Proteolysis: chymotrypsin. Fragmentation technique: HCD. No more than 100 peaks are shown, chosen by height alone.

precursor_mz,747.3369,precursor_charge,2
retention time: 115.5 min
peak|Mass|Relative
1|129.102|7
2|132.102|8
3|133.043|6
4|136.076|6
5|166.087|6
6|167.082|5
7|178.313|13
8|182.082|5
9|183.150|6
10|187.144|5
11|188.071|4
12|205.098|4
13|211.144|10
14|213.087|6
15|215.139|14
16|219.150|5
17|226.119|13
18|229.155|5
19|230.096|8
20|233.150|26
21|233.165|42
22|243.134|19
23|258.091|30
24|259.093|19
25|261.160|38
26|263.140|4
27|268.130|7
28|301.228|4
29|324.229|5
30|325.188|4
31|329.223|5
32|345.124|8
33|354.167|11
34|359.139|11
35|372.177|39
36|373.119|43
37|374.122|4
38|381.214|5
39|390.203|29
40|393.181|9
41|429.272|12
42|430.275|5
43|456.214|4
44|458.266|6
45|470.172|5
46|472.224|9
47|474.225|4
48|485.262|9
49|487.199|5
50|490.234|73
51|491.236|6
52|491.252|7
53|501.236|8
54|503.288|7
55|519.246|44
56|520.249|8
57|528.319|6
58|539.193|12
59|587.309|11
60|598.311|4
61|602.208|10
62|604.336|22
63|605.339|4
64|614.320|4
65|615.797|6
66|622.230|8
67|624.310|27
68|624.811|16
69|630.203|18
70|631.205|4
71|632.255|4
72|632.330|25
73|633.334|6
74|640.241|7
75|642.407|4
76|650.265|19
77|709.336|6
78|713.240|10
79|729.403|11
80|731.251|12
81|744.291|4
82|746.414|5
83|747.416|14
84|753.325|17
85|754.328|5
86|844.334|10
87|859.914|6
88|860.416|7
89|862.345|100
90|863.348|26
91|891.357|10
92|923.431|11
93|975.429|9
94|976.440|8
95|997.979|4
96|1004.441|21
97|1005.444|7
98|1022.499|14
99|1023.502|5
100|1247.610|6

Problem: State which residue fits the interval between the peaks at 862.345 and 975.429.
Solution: Delta = 113.084; match: leucine or isoleucine (L/I) (residue mass 113.084).

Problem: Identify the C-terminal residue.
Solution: Leucine or isoleucine, symbol L/I.

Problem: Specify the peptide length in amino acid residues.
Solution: It contains 12 residues.

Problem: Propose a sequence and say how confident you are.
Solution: FLEELPDC[+57.0215]PC[+57.0215]TL (prob. 0.99)

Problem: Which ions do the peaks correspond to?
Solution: 132.102 [y1] | 233.150 [y2] | 393.181 [y3] | 490.234 [y4] | 650.265 [y5] | 862.345 [y7] | 975.429 [y8] | 261.160 [b2] | 390.203 [b3] | 519.246 [b4] | 632.330 [b5] | 1004.441 [b8] | 215.139 [y2-H2O] | 472.224 [y4-H2O] | 632.255 [y5-H2O] | 844.334 [y7-H2O] | 501.236 [b4-H2O] | 614.320 [b5-H2O] | 233.165 [a2] | 491.252 [a4] | 604.336 [a5] | 976.440 [a8] | 183.150 [internal-LP-CO] | 211.144 [internal-LP] | 213.087 [internal-PD] | 230.096 [internal-C[+57.0215]P-CO] | 243.134 [internal-LE] | 258.091 [internal-C[+57.0215]P] | 259.093 [internal-EE] | 354.167 [internal-LEE-H2O] | 359.139 [internal-PC[+57.0215]T] | 372.177 [internal-LEE] | 373.119 [internal-PDC[+57.0215]] | 470.172 [internal-PDC[+57.0215]P] | 485.262 [internal-LEEL] | 630.203 [internal-PDC[+57.0215]PC[+57.0215]] | 731.251 [internal-PDC[+57.0215]PC[+57.0215]T] | 133.043 [imm. C(cam)] | 374.122 [internal-PDC[+57.0215] M+1] | 491.236 [y4 M+1] | 520.249 [b4 M+1] | 605.339 [a5 M+1] | 631.205 [internal-PDC[+57.0215]PC[+57.0215] M+1] | 633.334 [b5 M+1] | 863.348 [y7 M+1] | 1005.444 [b8 M+1]

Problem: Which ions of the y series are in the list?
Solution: y1, y2, y3, y4, y5, y7 and y8.

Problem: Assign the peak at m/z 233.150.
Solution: The peak at m/z 233.150 is the ion y2, which here means the last 2 residues (TL), charge 1+.